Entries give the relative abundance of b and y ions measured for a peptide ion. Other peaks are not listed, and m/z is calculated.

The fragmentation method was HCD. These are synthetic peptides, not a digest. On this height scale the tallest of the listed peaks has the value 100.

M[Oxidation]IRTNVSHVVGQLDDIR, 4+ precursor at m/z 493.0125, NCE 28
175.119 10 y1
259.632 5 y4^2
288.203 100 y2
316.174 6 y5^2
403.230 40 y3
409.713 1 b7^2
446.903 3 b12^3
478.243 70 b8^2
518.257 89 y4
527.777 54 b9^2
570.308 2 y15^3
577.311 33 b10^2
605.822 46 b11^2
631.341 40 y5
669.851 65 b12^2
726.384 5 y13^2
726.393 5 b13^2
731.387 5 b6
759.400 2 y6
816.421 13 y7
818.419 15 b7
915.489 2 y8
955.478 5 b8
1054.546 1 b9

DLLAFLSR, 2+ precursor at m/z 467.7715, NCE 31
175.119 6 y1
229.118 51 b2
261.655 1 y4^2
262.151 6 y2
297.174 2 y5^2
342.202 15 b3
353.716 2 y6^2
375.235 12 y3
413.239 4 b4
522.303 51 y4
593.341 100 y5
706.425 71 y6

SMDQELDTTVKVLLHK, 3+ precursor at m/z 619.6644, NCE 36
147.113 91 y1
219.080 100 b2
284.172 89 y2
334.107 27 b3
397.256 48 y3
510.340 22 y4
577.351 19 y10^2
609.408 22 y5
698.414 17 y12^2
737.503 57 y6
819.957 28 y14^2
836.572 20 y7
1153.694 54 y10
1266.778 17 y11

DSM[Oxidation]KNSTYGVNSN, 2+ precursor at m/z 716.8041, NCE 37
133.061 77 y1
203.066 82 b2
220.093 100 y2
334.136 40 y3
350.102 24 b3
390.663 1 b7^2
433.204 3 y4
478.197 13 b4
490.226 7 y5
500.706 5 b9^2
592.240 21 b5
653.289 5 y6
679.272 9 b6
780.319 10 b7
943.383 4 b8
1000.404 15 b9
1083.506 3 y10
1099.472 3 b10

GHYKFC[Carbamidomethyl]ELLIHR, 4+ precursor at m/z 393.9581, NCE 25
156.593 20 y2^2
175.119 28 y1
195.088 38 b2
213.135 12 y3^2
269.677 3 y4^2
312.178 100 y2
314.173 2 y7^3
358.151 4 b3
425.262 64 y3
460.248 29 y10^3
461.697 15 b7^2
470.755 9 y7^2
505.934 3 y11^3
518.239 56 b8^2
538.346 23 y4
544.289 12 y8^2
574.781 16 b9^2
608.337 3 y9^2
651.430 4 y5
922.388 3 b7
1035.472 10 b8

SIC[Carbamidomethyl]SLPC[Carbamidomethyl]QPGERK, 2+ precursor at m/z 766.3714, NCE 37
201.123 16 b2
303.214 7 y2
361.154 12 b3
486.240 6 y8^2
586.331 15 y5
971.473 100 y8
1084.557 8 y9
1171.589 11 y10
1331.620 13 y11

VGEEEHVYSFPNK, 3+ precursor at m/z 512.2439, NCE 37
147.113 19 y1
157.097 16 b2
261.156 25 y2
286.140 2 b3
358.208 100 y3
415.182 1 b4
496.253 11 y8^2
505.277 14 y4
544.225 1 b5
560.775 2 y9^2
592.309 14 y5
625.296 4 y10^2
681.284 44 b6
689.817 1 y11^2
718.328 15 y12^2
755.372 28 y6
780.352 2 b7
854.441 16 y7
943.416 1 b8
991.500 8 y8
1030.448 1 b9
1120.542 2 y9
1249.585 2 y10

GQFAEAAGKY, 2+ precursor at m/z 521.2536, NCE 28
182.081 15 y1
186.087 100 b2
310.176 8 y2
319.661 1 y6^2
333.156 25 b3
355.179 1 y7^2
367.198 23 y3
404.193 6 b4
428.714 9 y8^2
438.235 20 y4
492.743 1 y9^2
509.272 31 y5
533.235 4 b5
604.273 3 b6
638.314 34 y6
709.352 53 y7
732.331 2 b8
856.420 91 y8
860.426 2 b9

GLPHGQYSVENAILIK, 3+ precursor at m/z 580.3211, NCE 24
147.113 22 y1
171.113 16 b2
260.197 13 y2
373.281 19 y3
377.188 7 b7^2
405.224 4 b4
420.704 21 b8^2
450.282 13 y8^2
470.238 8 b9^2
486.365 11 y4
534.759 6 b10^2
557.402 18 y5
590.305 11 b6
591.781 5 b11^2
627.299 12 b12^2
671.445 58 y6
683.841 7 b13^2
736.399 5 y13^2
740.383 9 b14^2
753.368 15 b7
784.925 31 y14^2
800.488 100 y7
840.400 30 b8
899.556 33 y8
939.468 17 b9
986.588 11 y9

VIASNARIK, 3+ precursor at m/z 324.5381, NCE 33
147.113 13 y1
213.160 5 b2
260.197 6 y2
301.193 8 y5^2
344.709 27 y6^2
380.227 8 y7^2
416.298 12 y3
487.335 42 y4
601.378 69 y5
688.410 100 y6
759.447 56 y7

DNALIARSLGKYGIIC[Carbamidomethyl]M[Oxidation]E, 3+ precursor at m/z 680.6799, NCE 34
148.060 24 y1
230.077 100 b2
295.096 34 y2
301.114 71 b3
414.198 17 b4
455.126 35 y3
527.282 3 b5
568.211 6 y4
570.330 1 b11^2
651.862 4 b12^2
680.373 7 b13^2
721.860 2 y12^2
736.915 3 b14^2
738.316 1 y6
754.421 2 b7
757.379 11 y13^2
793.457 2 b15^2
813.921 24 y14^2
841.453 3 b8
870.463 15 y15^2
873.472 2 b16^2
901.379 1 y7
905.981 11 y16^2
954.537 6 b9
1011.558 4 b10
1086.496 2 y9
1139.653 1 b11